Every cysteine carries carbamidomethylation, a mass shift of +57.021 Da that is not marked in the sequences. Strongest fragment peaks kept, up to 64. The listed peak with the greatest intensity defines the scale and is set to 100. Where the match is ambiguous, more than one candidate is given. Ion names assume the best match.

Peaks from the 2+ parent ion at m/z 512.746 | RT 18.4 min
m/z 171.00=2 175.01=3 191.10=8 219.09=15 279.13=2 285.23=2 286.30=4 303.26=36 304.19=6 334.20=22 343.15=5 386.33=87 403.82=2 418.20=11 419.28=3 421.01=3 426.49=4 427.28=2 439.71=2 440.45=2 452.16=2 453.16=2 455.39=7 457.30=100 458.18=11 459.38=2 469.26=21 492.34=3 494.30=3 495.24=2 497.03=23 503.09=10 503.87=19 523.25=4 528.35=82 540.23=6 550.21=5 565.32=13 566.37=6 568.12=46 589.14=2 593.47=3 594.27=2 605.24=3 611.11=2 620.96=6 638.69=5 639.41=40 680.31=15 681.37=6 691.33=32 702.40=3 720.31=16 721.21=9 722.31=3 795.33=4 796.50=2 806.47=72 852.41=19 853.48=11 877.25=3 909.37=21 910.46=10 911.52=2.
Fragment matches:
| m/z | ion |
|---|---|
| 175.01 | y1 |
| 386.33 | y3 |
| 457.30 | y4 |
| 528.35 | y5 |
| 691.33 | y6 |
| 806.47 | y7 |
| 219.09 | b2 |
| 334.20 | b3 |
| 497.03 | b4 |
| 568.12 | b5 |
| 639.41 | b6 |
| 550.21 | b5-H2O |
| 191.10 | a2 |
| 469.26 | a4 |
| 503.87 | precursor-H2O²⁺ |
| 458.18 | y4+i |
Top candidate: FADYAAPNR
Match confidence: confident
Molecular formula: C46H65N13O14 | Cleavages seen: 6 of 8 | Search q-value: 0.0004 | Protein match: D-methionine-binding lipoprotein MetQ (metQ, A0A136WEB0) | Precursor neutral mass: 1023.477 Da

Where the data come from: Species in the dataset: Acetobacterium wieringae and Anaerotignum neopropionicum DSM 3847. Proteolytic enzyme: trypsin. Peptides were fragmented with CID and the spectra were recorded on LTQ Orbitrap. MS2 resolution: low (0.5 m/z tolerance).